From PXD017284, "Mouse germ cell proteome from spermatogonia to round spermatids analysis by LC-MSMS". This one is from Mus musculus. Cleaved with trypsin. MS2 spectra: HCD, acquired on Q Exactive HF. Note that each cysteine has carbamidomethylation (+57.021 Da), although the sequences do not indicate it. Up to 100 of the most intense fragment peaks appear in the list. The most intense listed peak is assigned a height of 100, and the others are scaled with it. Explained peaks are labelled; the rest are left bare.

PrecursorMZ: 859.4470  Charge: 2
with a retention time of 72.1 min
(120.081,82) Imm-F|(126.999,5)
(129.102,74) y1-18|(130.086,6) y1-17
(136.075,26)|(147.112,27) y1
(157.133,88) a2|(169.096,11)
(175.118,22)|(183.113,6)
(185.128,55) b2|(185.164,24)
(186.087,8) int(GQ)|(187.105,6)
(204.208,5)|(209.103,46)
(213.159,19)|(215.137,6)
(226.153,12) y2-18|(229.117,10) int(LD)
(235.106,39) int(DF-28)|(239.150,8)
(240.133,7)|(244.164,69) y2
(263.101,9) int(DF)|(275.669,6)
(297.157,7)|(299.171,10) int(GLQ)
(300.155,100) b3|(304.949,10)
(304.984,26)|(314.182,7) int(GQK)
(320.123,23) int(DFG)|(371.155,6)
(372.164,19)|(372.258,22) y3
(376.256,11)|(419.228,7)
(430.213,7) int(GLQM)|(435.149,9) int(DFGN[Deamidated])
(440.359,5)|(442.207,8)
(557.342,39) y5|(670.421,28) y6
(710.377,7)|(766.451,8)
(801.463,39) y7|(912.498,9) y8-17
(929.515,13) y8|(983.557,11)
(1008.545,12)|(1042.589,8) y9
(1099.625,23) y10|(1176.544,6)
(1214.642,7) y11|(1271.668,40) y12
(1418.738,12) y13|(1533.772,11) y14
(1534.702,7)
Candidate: ALDFGN[Deamidated]GLQMLGQKPK - near certain
Calculated mass: 1716.8869 Da
Precursor error: -4.3 ppm
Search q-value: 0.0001
Taxon: Mus musculus
Measured neutral mass: 1716.879 Da